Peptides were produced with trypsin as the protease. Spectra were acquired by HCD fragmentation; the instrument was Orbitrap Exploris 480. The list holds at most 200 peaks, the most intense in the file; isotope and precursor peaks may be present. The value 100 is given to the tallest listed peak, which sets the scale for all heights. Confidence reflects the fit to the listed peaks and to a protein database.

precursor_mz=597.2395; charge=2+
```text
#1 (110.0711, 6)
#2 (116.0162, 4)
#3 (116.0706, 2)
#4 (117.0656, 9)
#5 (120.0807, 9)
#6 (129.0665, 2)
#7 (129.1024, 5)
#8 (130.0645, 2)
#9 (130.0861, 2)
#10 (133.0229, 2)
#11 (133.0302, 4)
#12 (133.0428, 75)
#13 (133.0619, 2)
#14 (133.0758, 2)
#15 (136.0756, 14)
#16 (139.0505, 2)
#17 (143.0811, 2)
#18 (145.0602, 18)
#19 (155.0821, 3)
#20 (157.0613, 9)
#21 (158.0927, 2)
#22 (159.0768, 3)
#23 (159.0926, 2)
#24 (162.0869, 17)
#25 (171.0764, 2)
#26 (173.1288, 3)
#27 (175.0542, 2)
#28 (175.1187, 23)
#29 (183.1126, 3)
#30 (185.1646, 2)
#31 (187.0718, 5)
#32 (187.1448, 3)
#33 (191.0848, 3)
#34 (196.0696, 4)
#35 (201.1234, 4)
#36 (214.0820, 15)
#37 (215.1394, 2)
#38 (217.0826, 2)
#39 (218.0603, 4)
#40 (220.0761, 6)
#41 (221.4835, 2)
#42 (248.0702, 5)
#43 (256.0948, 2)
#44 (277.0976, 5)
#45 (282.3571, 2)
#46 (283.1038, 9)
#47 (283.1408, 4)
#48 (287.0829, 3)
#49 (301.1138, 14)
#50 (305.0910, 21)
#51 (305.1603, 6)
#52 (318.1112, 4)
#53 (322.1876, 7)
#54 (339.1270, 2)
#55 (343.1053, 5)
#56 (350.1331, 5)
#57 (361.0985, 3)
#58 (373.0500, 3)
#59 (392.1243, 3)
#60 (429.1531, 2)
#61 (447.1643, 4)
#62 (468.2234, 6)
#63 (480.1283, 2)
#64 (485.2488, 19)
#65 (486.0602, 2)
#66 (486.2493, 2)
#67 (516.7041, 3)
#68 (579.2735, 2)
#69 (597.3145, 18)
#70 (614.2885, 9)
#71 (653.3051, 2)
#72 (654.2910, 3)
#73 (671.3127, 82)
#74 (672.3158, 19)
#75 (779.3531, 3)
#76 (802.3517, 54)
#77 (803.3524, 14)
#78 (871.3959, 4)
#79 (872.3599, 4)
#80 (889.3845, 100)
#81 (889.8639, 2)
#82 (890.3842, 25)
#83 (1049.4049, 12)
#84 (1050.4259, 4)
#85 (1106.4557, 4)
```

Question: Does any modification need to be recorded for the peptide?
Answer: Yes. The peptide carries the following: carbamidomethylation on C3.

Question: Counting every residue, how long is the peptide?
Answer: The peptide has 10 residues.

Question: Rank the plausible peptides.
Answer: SGC[Carbamidomethyl]SMGEYFR 99%

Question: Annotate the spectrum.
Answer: a2 at 117.0656 | Imm-F at 120.0807 | Imm-C(cam) at 133.0428 | Imm-Y at 136.0756 | b2 at 145.0602 | y1-NH3 at 158.0927 | internal-GE-CO at 159.0768 | y1 at 175.1187 | internal-GE at 187.0718 | internal-GC[Carbamidomethyl] at 218.0603 | internal-C[Carbamidomethyl]S-CO at 220.0761 | internal-C[Carbamidomethyl]S at 248.0702 | a3 at 277.0976 | b3-H2O at 287.0829 | b3 at 305.0910 | y2-NH3 at 305.1603 | internal-MGE at 318.1112 | y2 at 322.1876 | internal-GEY at 350.1331 | b4 at 392.1243 | y3-NH3 at 468.2234 | y3 at 485.2488 | y3+i at 486.2493 | y8-NH3²⁺ at 516.7041 | y4 at 614.2885 | y5-H2O at 653.3051 | y5-NH3 at 654.2910 | y5 at 671.3127 | y5+i at 672.3158 | y6 at 802.3517 | y6+i at 803.3524 | y7-NH3 at 872.3599 | y7 at 889.3845 | y7+i at 890.3842 | y8 at 1049.4049

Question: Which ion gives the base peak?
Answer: The m/z 889.3845 peak is y7, meaning the last 7 residues (SMGEYFR), charge 1+.

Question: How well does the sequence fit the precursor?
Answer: theoretical_mz=597.2393; error=+0.3 ppm.

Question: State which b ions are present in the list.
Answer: b2, b3 and b4.